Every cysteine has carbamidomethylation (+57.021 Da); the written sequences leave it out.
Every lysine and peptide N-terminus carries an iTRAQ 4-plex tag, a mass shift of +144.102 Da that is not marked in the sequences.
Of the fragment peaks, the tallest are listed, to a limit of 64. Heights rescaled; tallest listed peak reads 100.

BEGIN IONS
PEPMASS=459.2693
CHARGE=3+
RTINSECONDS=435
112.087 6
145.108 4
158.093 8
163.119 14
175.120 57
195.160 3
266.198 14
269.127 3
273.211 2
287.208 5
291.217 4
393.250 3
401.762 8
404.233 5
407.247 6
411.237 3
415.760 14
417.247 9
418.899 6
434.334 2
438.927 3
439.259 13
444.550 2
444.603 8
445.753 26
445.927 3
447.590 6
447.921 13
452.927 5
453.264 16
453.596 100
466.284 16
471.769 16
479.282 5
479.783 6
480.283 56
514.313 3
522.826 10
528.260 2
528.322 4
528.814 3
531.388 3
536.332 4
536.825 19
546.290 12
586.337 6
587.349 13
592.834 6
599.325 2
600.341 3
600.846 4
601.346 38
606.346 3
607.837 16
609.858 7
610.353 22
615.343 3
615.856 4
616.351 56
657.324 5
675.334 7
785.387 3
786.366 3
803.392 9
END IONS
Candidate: KRQEEIER (0.50) / KRQEELER (0.50)
The I/L forms fit the peaks equally well.
Peak assignments for the first candidate: 112.087 -> immonium R-NH3 | 145.108 -> intact tag | 158.093 -> y1-NH3 | 175.120 -> y1 | 287.208 -> b2^2 | 407.247 -> b4-NH3^2 | 415.760 -> b4^2 | 417.247 -> y3 | 453.264 -> p-H2O^3 | 453.596 -> p-NH3^3 | 471.769 -> b5-NH3^2 | 480.283 -> b5^2 | 536.825 -> b6^2 | 546.290 -> y4 | 592.834 -> b7-NH3^2 | 601.346 -> b7^2 | 657.324 -> y5-H2O | 675.334 -> y5 | 785.387 -> y6-H2O | 786.366 -> y6-NH3 | 803.392 -> y6

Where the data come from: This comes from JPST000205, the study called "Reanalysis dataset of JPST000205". Taxon: Homo sapiens. Sample conditions: strain: HCT116; material: cells; health: colorectal cancer; itraq mix: metastatic clone (116, 117) vs non-metastatic parent clone (114, 115). Enzymatic digestion was performed using trypsin. Acquisition was done on LTQ Orbitrap Velos.